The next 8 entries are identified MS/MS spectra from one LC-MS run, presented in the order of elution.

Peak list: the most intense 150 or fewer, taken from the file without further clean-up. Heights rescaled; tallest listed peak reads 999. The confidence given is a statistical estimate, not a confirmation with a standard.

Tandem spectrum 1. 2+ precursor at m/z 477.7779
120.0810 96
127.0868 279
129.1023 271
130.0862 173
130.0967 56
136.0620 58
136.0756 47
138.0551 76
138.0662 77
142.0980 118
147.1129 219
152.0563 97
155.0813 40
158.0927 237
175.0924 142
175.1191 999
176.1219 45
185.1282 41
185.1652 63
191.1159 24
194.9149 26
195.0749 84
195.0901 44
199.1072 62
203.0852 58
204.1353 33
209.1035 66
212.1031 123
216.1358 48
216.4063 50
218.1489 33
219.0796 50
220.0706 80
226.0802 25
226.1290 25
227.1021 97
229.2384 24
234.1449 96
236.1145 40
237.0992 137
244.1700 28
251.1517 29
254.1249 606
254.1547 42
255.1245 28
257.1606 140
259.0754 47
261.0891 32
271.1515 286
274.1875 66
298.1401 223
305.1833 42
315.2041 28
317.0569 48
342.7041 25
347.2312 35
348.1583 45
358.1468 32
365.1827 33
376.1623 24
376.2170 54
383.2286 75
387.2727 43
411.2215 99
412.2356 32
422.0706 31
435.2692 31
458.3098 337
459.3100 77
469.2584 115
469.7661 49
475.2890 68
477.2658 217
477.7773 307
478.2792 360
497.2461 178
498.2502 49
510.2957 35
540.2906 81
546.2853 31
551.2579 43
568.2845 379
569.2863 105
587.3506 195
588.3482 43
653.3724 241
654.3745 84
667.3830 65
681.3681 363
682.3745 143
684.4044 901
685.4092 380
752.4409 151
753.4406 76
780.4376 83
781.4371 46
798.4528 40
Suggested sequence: NRPEAIVR
Reliability: confident, 99%
What each peak is:
mz,ion
175.12,y1
274.19,y2
387.27,y3
458.31,y4
587.35,y5
684.40,y6
342.70,y6++
271.15,b2
497.25,b4
568.28,b5
681.37,b6
780.44,b7
158.09,y1-NH3
257.16,y2-NH3
667.38,y6-NH3
254.12,b2-NH3
551.26,b5-NH3
540.29,a5
653.37,a6
752.44,a7
477.78,parent++
185.13,AI internal
199.11,PE-CO internal
227.10,PE internal
298.14,PEA internal
411.22,PEAI internal
510.30,PEAIV internal
176.12,y1 M+1
459.31,y4 M+1
478.28,parent++ M+1
498.25,b4 M+1
569.29,b5 M+1
654.37,a6 M+1
682.37,b6 M+1
685.41,y6 M+1
753.44,a7 M+1
781.44,b7 M+1

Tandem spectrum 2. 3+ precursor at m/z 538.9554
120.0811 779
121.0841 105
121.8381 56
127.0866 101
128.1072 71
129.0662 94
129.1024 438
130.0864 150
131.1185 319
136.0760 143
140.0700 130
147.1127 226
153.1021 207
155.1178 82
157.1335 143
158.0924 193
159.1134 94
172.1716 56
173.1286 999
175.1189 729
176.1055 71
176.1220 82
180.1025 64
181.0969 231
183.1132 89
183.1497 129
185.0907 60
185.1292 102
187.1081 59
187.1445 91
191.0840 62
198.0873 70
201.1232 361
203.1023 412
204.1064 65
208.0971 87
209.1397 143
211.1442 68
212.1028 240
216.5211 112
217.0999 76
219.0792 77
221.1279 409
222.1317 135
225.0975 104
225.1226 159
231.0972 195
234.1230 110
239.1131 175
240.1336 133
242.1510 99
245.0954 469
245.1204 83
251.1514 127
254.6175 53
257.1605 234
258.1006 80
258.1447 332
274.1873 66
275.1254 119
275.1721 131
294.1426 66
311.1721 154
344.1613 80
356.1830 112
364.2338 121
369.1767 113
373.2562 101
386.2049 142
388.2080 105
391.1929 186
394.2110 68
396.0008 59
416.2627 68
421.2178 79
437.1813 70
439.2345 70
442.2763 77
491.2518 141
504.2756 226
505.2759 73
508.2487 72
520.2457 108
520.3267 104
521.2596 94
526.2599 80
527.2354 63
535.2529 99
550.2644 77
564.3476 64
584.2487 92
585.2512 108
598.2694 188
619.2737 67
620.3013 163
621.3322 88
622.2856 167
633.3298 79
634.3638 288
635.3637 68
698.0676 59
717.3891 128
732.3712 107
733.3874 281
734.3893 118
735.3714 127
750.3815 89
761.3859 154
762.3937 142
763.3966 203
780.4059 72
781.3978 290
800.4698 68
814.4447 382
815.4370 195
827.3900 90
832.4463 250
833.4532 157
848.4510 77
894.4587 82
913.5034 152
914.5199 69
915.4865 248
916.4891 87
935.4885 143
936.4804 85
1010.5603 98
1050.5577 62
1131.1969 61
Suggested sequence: IQSITHSLLSMEQK
Reliability: probable, 90%
What each peak is:
mz,ion
147.11,y1
275.17,y2
535.25,y4
622.29,y5
735.37,y6
848.45,y7
935.49,y8
242.15,b2
129.10,y1-H2O
130.09,y1-NH3
257.16,y2-H2O
258.14,y2-NH3
386.20,y3-H2O
225.12,b2-NH3
311.17,b3-H2O
750.38,b7-NH3
Probably mixed in: LHEM[Oxidation]APSSLNFVVR (3+, m/z 539.28): y1 175.12, b2 251.15, y2 274.19, y3 373.26, y4 520.33, b5 598.27, y5 634.36

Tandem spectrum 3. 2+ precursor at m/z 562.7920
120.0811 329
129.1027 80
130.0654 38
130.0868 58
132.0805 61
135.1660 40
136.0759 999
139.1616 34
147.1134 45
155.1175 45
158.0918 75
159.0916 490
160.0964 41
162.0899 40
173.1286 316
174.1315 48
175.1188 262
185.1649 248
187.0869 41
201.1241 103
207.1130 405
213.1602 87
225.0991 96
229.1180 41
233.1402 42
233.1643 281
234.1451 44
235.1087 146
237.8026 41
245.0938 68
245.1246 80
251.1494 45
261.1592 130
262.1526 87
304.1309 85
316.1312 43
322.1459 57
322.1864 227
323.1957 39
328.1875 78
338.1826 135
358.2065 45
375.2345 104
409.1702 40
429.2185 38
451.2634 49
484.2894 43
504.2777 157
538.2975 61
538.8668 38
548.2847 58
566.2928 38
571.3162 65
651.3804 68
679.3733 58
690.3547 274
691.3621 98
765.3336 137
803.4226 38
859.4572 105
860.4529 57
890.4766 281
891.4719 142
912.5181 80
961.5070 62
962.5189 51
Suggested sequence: YASLWELSR
Reliability: confident, 99%
What each peak is:
mz,ion
175.12,y1
262.15,y2
375.23,y3
504.28,y4
690.35,y5
890.48,y7
961.51,y8
235.11,b2
322.15,b3
158.09,y1-NH3
245.12,y2-NH3
358.21,y3-NH3
304.13,b3-H2O
207.11,a2
173.13,SL-CO internal
201.12,SL internal
316.13,WE internal
136.08,immonium Y
159.09,immonium W
160.10,immonium W M+1
174.13,SL-CO internal M+1
691.36,y5 M+1
891.47,y7 M+1
962.52,y8 M+1

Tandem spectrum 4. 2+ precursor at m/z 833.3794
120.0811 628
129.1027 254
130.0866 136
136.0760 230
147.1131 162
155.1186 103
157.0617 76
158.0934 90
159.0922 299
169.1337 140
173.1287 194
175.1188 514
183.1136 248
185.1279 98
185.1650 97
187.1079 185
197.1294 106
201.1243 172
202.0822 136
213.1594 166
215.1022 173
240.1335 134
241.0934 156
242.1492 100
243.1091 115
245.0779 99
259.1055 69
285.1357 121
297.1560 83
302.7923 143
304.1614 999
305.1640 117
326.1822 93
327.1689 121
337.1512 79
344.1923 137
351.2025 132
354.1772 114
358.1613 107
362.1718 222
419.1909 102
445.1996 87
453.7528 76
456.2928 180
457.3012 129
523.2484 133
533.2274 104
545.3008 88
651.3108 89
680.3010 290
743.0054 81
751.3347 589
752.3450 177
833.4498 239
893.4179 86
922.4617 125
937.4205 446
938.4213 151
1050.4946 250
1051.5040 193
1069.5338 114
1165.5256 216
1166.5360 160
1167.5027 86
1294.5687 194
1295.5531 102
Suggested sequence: GGGSLEDLWAFNDER
Reliability: confident, 99%
What each peak is:
mz,ion
175.12,y1
304.16,y2
419.19,y3
533.23,y4
680.30,y5
751.33,y6
937.42,y7
1050.49,y8
1165.53,y9
1294.57,y10
259.11,b4
158.09,y1-NH3
241.09,b4-H2O
354.18,b5-H2O
173.13,SL-CO internal
183.11,SL-H2O internal
201.12,SL internal
202.08,GGS internal
245.08,ED internal
358.16,LED internal
120.08,immonium F
159.09,immonium W
305.16,y2 M+1
752.35,y6 M+1
938.42,y7 M+1
1051.50,y8 M+1
1166.54,y9 M+1

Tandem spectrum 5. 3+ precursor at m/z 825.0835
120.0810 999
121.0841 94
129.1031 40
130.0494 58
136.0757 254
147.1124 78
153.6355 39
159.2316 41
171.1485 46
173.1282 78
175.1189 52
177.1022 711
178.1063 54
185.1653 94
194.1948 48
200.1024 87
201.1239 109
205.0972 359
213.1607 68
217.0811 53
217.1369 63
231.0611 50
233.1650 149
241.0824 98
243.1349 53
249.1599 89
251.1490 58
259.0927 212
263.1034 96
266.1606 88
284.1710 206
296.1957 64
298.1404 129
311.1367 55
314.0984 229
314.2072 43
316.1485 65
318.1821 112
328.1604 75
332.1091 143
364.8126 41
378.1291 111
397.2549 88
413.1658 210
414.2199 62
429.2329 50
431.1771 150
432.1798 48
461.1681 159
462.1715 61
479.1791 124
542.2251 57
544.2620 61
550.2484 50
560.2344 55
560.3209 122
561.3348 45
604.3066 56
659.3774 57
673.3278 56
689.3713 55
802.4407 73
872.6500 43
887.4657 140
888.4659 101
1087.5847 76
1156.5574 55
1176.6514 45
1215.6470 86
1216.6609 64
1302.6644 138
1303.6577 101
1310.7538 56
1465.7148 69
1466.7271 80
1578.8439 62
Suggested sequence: GFIFDDTVIYSGASINNVYLHK
Reliability: confident, 99%
What each peak is:
mz,ion
147.11,y1
284.17,y2
397.25,y3
560.32,y4
659.38,y5
887.47,y7
1087.58,y9
1215.65,y11
1302.66,y12
1465.71,y13
1578.84,y14
205.10,b2
318.18,b3
129.10,y1-H2O
266.16,y2-H2O
177.10,a2
173.13,TV-CO internal
185.17,VI-CO internal
201.12,TV internal
213.16,VI internal
217.08,DT internal
231.06,DD internal
251.15,LH internal
263.10,FD internal
296.20,TVI-H2O internal
298.14,DTV-H2O internal
314.10,DDT-H2O internal
314.21,TVI internal
316.15,DTV internal
328.16,NNV internal
332.11,DDT internal
378.13,FDD internal
429.23,DTVI internal
431.18,DDTV internal
479.18,FDDT internal
120.08,immonium F
136.08,immonium Y
121.08,immonium F M+1
178.11,a2 M+1
432.18,DDTV internal M+1
888.47,y7 M+1
1216.66,y11 M+1
1303.66,y12 M+1
1466.73,y13 M+1

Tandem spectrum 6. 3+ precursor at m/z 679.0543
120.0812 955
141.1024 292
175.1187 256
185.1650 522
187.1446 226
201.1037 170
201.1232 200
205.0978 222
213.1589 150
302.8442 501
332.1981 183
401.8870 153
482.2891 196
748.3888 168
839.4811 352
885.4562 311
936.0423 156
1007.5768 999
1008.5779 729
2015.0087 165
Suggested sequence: LVENGAIAFIPAPFLHAVR
Reliability: probable, 90%
What each peak is:
mz,ion
175.12,y1
482.29,y4
839.48,y7
1007.58,y9
213.16,b2
185.17,a2
332.20,IAF internal
120.08,immonium F
1008.58,y9 M+1

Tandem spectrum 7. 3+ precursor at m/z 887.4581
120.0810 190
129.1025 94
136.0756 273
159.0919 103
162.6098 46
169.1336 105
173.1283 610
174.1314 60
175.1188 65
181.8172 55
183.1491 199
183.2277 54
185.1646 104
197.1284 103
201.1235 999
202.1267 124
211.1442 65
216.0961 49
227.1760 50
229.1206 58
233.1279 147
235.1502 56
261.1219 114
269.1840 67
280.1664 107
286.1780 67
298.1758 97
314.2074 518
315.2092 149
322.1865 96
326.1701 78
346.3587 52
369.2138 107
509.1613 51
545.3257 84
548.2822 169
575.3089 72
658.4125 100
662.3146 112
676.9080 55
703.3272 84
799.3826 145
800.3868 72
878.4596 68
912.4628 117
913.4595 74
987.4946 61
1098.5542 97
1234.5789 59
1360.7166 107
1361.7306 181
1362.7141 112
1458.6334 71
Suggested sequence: YPVTAITGVNTLFNAWLHNPEFR
Reliability: probable, 90%
What each peak is:
mz,ion
175.12,y1
322.19,y2
548.28,y4
662.31,y5
799.38,y6
912.46,y7
1098.55,y8
261.12,b2
1360.72,b13-NH3
233.13,a2
280.17,PVT-H2O internal
286.18,TAI internal
298.18,PVT internal
369.21,PVTA internal
120.08,immonium F
136.08,immonium Y
159.09,immonium W
800.39,y6 M+1
913.46,y7 M+1

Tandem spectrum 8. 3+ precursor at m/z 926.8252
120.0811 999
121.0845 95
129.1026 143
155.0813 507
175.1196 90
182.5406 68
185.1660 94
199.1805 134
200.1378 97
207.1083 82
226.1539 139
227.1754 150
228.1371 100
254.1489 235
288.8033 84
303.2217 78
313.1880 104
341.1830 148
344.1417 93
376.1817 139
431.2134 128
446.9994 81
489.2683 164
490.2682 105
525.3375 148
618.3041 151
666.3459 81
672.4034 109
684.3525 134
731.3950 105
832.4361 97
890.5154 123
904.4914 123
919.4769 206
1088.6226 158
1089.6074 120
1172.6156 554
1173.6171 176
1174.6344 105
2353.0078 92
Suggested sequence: LLAQVFTMLDDFIVPGVSTLEINDK
Reliability: probable, 90%
What each peak is:
mz,ion
376.18,y3
489.27,y4
618.30,y5
731.40,y6
832.44,y7
919.48,y8
1172.62,y11
227.18,b2
525.34,b5
672.40,b6
904.49,b8
129.10,y1-H2O
199.18,a2
155.08,PG internal
254.15,VPG internal
313.19,LAQ internal
341.18,PGVS internal
344.14,LDD internal
431.21,STLE internal
120.08,immonium F
121.08,immonium F M+1
490.27,y4 M+1
1173.62,y11 M+1

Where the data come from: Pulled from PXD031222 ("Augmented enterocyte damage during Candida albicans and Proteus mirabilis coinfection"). Organisms in this study: Candida albicans and Proteus mirabilis HI4320. Sample conditions: strain: HI4320; medium: KBM cell culture medium; treatment: none (unconditioned medium); time: 5 h. Enzymatic digestion was performed using trypsin. Instrument used: Q Exactive HF.